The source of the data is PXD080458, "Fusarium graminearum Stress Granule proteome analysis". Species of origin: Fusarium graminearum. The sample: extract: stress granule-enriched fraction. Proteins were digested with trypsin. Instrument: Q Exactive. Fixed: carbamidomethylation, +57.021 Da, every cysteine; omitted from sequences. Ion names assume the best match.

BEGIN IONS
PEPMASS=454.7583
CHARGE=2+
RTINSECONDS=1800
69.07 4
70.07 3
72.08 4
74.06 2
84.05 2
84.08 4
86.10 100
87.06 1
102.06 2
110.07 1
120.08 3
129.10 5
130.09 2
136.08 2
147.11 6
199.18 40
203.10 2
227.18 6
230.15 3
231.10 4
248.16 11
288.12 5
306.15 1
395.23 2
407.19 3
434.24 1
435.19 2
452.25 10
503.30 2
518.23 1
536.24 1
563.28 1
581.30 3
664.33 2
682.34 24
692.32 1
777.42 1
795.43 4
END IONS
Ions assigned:
147.11	y1 +K
248.16	y2 +T
395.23	y3 +F
452.25	y4 +G
581.30	y5 +E
682.34	y6 +T
795.43	y7 +I
227.18	b2 +II
129.10	y1-H2O
130.09	y1-NH3
230.15	y2-H2O
434.24	y4-H2O
563.28	y5-H2O
664.33	y6-H2O
777.42	y7-H2O
199.18	a2
203.10	internal-TE-CO
231.10	internal-TE
288.12	internal-TEG
306.15	internal-GFT
435.19	internal-TEGF
74.06	imm(T)
84.05	imm(E-H2O)
84.08	imm(K-NH3)
86.10	imm(L/I)
102.06	imm(E)
120.08	imm(F)
Candidate sequences:
1. IITEGFTK 99%
Modified residues: none; Precursor error: +0.6 ppm; Intensity explained: 92%; Cleavages seen: 7 of 7; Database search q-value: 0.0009; Source protein: Obg-like ATPase 1 (FUG_LOCUS452761, A0A2H3GIU2); Location: 299-306; Observed mass: 907.502 Da